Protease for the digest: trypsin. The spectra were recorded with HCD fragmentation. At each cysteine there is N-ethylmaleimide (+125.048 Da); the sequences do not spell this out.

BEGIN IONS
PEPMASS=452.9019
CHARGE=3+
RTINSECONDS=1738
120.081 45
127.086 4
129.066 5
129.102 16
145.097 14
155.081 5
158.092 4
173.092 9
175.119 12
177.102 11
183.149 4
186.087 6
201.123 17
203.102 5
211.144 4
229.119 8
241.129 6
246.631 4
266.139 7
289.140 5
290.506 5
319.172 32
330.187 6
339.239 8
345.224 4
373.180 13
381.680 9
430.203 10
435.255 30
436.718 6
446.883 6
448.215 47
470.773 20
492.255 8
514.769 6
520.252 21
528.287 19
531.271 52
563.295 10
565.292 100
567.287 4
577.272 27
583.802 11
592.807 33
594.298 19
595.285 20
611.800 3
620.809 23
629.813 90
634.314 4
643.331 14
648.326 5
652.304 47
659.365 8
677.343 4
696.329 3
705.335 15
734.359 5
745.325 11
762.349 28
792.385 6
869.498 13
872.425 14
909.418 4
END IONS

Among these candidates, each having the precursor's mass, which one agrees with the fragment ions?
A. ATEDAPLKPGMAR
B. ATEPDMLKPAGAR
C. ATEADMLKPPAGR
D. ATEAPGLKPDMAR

ATEDAPLKPGMAR (A).

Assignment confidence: 99%
Peak identities:
mz,ion
175.119,y1
531.271,y5
266.139,y5^2
659.365,y6
330.187,y6^2
869.498,y8
435.255,y8^2
470.773,y9^2
528.287,y10^2
592.807,y11^2
643.331,y12^2
173.092,b2
158.092,y1-NH3
583.802,y11-H2O^2
155.081,b2-H2O
145.097,a2
339.239,int(PLK)
Another precursor seems to contribute: RESFGQGFEGSR (3+), giving y3 319.172, b3 373.180, y4 448.215, b4 520.252, b5 577.272, y5 595.285, y6 652.304, b6 705.335, b7 762.349, b8 909.418